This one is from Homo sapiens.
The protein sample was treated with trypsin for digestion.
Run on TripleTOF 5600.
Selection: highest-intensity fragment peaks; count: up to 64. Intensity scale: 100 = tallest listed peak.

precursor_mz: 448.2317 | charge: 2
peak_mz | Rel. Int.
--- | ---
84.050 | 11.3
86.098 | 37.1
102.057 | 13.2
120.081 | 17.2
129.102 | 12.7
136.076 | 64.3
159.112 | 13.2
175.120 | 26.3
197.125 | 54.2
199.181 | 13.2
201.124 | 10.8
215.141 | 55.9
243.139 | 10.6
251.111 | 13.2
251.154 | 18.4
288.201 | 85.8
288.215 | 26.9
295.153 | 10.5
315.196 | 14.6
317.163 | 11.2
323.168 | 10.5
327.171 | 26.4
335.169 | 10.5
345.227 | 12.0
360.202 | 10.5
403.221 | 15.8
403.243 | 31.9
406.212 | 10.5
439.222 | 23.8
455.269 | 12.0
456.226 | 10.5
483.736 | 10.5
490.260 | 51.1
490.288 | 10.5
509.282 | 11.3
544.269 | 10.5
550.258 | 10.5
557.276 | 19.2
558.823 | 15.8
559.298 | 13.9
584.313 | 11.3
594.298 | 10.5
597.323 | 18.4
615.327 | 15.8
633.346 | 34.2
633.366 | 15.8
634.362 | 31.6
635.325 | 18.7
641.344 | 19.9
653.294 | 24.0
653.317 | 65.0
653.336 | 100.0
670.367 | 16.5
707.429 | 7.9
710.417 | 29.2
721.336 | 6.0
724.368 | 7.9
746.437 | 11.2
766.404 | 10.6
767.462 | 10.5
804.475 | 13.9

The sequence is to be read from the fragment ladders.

Taking the precursor at m/z 448.2317 with its charge of 2+, we get a neutral mass of 894.449 Da.

In the y series, reading runs from the C-terminus and begins at water plus a proton (19.018):
y1 175.120: +156.102 = R
y2 288.201: +113.081 = L/I
y4 490.260: +202.059 = possibly A + M, or D + S
y5 653.317: +163.057 = Y
y6 766.404: +113.087 = L/I
Final y -> MH+: 129.05 = E

b series from the N-terminal end, starting value H+ (1.007):
b2 243.139: +242.132 = possibly E + L/I, or K + N
b ion 721.336: +478.197 = an unread stretch
From the end of the b ladder to the whole peptide (MH+, less water): 156.11 = R

Result: ELY{202.059}LR, incomplete where a mass is shown. Mass does not tell L from I, so L stands for either.

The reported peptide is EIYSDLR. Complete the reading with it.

202.059 = SD (calculated 202.059)
Total: 894.445 Da calculated, 894.449 Da from the precursor.

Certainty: high, 95%
Ions assigned: y2 at 288.20, y5 at 653.32, immonium Y at 136.08, a2 at 215.14, y4 at 490.26, immonium L/I at 86.10, y5(2+) at 327.17, y1 at 175.12, prec-H2O(2+) at 439.22, y5-H2O at 635.33, a1 at 102.06, b2 at 243.14, y6 at 766.40, b6 at 721.34